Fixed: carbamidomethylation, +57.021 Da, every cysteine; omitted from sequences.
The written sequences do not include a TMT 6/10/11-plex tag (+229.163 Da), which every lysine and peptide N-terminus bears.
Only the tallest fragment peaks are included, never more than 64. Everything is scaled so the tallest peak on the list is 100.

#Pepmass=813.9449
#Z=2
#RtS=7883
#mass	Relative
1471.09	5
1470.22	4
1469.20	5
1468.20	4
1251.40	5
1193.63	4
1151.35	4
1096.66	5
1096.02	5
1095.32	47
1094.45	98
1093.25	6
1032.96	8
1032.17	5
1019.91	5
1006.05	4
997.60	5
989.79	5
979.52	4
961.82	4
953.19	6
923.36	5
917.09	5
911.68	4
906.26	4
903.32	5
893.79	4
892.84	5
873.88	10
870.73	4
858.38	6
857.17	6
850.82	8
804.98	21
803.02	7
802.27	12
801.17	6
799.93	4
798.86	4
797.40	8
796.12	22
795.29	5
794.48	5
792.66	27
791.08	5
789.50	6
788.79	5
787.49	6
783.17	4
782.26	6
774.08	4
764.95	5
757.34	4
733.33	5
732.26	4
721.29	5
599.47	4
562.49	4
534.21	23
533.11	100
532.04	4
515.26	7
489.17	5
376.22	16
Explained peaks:
  376.22 y_1
  489.17 y_2
  721.29 y_4
  997.60 y_6
  1094.45 y_7
  533.11 b_3
  906.26 b_6
  1251.40 b_9
  515.26 b_3-H2O
  804.98 parent-H2O++
  534.21 b_3 isotope
  1095.32 y_7 isotope
Candidate sequences:
* TSDPFETMLK (confidence 99%)
Modified residues: only the fixed ones
Mass error: +0.7 ppm
Matched intensity: 52%
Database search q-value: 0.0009
Observed mass: 1625.875 Da

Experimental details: Organisms in this study: Homo sapiens and Mus musculus. Experimental condition: material: hippocampus; tmt channels: Ubqln2 knockout and wild type littermates mixed; method: TMT10-plex SPS-MS3, Orbitrap Fusion; fraction: 7. Cleavage enzyme: trypsin. Fragmented using CID. Fragment masses are of low resolution, good to about 0.5 m/z.